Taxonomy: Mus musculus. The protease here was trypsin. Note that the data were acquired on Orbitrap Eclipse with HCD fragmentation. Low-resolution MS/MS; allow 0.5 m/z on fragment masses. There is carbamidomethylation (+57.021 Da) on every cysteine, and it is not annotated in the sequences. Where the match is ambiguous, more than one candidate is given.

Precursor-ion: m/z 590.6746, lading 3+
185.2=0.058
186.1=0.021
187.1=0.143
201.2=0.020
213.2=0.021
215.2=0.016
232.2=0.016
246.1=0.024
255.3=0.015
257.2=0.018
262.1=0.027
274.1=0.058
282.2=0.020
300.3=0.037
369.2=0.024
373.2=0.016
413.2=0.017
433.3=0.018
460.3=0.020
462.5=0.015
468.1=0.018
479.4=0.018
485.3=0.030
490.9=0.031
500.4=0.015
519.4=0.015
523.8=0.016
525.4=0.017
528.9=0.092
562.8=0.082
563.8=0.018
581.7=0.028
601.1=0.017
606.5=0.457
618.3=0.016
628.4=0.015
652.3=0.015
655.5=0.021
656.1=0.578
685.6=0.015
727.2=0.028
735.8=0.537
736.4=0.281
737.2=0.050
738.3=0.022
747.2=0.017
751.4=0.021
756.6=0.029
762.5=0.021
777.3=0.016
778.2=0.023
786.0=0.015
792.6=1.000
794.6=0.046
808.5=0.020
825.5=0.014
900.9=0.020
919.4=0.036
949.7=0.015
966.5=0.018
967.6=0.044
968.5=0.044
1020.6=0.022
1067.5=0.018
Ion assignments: 792.6 y14 2+, 656.1 y12 2+, 735.8 y13 2+, 606.5 y11 2+, 187.1 b2, 528.9 y14 3+, 562.8 y10 2+, 300.3 b3, 1020.6 y9-NH3, 808.5 y7-NH3
Suggested sequence: SVLCVSSLVGVLQRPR, 99%
Mods: only the fixed ones; Formula: C76H136N24O22S; Theoretical neutral mass: 1768.9982 Da; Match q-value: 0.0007; Neutral mass: 1769.002 Da; Order taken from the database: S1-V2, S7-R16